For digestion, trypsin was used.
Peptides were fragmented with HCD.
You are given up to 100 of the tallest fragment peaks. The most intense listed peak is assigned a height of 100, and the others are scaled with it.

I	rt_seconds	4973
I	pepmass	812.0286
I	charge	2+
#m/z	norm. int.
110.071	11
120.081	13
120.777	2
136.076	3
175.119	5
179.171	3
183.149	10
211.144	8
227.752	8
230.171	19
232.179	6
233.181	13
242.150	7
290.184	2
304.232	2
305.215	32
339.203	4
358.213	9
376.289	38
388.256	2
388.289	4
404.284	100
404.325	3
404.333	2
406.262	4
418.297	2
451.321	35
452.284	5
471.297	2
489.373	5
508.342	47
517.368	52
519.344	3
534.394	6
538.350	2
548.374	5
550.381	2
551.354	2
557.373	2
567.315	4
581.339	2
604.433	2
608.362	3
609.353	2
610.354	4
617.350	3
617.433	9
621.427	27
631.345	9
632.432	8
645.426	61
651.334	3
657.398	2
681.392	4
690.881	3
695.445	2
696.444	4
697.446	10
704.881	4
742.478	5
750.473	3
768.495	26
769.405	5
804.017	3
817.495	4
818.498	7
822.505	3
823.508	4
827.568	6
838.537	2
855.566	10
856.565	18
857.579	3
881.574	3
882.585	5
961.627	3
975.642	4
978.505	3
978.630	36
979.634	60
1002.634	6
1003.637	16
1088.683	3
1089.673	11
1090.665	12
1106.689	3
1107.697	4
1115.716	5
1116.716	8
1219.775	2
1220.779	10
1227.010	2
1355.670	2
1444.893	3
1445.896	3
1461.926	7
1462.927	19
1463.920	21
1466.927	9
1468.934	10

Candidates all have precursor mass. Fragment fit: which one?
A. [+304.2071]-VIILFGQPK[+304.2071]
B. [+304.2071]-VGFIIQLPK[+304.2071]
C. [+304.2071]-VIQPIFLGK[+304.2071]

Candidate C. Looking at matched b and y ions, we get 6 for A, 6 for B and 15 for C.

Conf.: near certain
Marked peaks:
m/z 404.284: b1
m/z 645.426: b3
m/z 517.368: b2
m/z 508.342: y2
m/z 376.289: a1
m/z 978.630: y6
m/z 451.321: y1
m/z 305.215: intact tag
m/z 621.427: y3
m/z 768.495: y4
m/z 120.081: imm(F)
m/z 1089.673: y7-NH3
m/z 855.566: b5
m/z 183.149: internal-PI-CO
m/z 358.213: internal-PIF
m/z 617.433: a3
m/z 211.144: internal-PI
m/z 242.150: internal-IQ
m/z 1002.634: b6
m/z 827.568: a5
m/z 489.373: a2
m/z 452.284: internal-IQPI
m/z 1115.716: b7
m/z 742.478: b4
m/z 339.203: internal-IQP
m/z 881.574: y5
m/z 1106.689: y7
m/z 471.297: internal-PIFL
m/z 1219.775: y8
m/z 838.537: b5-NH3